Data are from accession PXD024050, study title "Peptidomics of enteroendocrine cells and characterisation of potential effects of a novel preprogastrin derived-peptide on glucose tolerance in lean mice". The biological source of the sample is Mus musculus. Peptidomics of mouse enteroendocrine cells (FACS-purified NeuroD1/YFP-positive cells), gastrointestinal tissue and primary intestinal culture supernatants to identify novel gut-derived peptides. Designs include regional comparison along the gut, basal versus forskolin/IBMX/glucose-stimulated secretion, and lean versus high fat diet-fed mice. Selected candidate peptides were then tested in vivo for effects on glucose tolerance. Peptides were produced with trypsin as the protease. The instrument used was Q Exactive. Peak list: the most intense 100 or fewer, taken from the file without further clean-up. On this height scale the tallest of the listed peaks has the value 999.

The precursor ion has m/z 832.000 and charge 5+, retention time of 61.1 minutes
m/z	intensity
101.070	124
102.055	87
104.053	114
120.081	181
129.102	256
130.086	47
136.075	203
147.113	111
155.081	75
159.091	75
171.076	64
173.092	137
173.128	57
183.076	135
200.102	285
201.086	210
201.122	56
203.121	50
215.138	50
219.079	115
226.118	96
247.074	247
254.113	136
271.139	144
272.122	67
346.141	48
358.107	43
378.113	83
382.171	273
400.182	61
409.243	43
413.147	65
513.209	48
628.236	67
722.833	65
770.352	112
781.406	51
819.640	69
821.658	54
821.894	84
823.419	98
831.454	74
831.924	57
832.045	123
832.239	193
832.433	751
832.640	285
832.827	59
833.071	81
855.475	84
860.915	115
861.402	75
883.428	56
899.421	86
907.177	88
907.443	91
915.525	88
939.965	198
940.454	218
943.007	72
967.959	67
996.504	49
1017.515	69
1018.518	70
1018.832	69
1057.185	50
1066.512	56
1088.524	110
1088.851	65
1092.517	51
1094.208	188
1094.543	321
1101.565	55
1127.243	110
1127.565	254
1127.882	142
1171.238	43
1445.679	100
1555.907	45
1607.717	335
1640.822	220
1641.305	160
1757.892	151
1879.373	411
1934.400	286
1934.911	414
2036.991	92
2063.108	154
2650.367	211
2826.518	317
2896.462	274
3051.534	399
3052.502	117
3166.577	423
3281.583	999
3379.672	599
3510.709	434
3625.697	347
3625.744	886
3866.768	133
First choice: EAAQMDMVNDGVEDLRGKYVTLIYTNYENGKNDYVK
Chance of being right: 0.99
Lower-ranked matches: none close
Mods: none
Formula: C180H279N47O62S2
Intensity explained: 50%
Bond coverage: 17 of 35
Protein match: Glutathione S-transferase P 1 (Gstp1, P19157)
Species: Mus musculus
Neutral mass: 4154.964 Da
Stretches of unproven order: E1-A2, G11-Y19, V20-L22, T25-Y27, E28-N29, G30-D33, Y34-V35
Labelled peaks:
147.113 → y1
409.243 → y3
823.419 → y7
1066.512 → y9
722.833 → y12++
1607.717 → y13
860.915 → y14++
1017.515 → y17++
3051.534 → y26
3166.577 → y27
1640.822 → y28++
1094.208 → y28+++
3379.672 → y29
1127.243 → y29+++
3510.709 → y30
3625.744 → y31
201.086 → b2
272.122 → b3
400.182 → b4
129.102 → y1-H2O
130.086 → y1-NH3
1934.400 → y33-NH3++
183.076 → b2-H2O
254.113 → b3-H2O
382.171 → b4-H2O
513.209 → b5-H2O
628.236 → b6-H2O
102.055 → a1
173.092 → a2
173.128 → internal VT-CO
200.102 → internal AQ
201.122 → internal VT
215.138 → internal TL
219.079 → internal MD-CO
247.074 → internal MD
271.139 → internal AAQ
346.141 → internal DMV
378.113 → internal MDM
101.070 → Imm-Q
104.053 → Imm-M
136.075 → Imm-Y
1094.543 → y28+++ iso1
1934.911 → y33-NH3++ iso1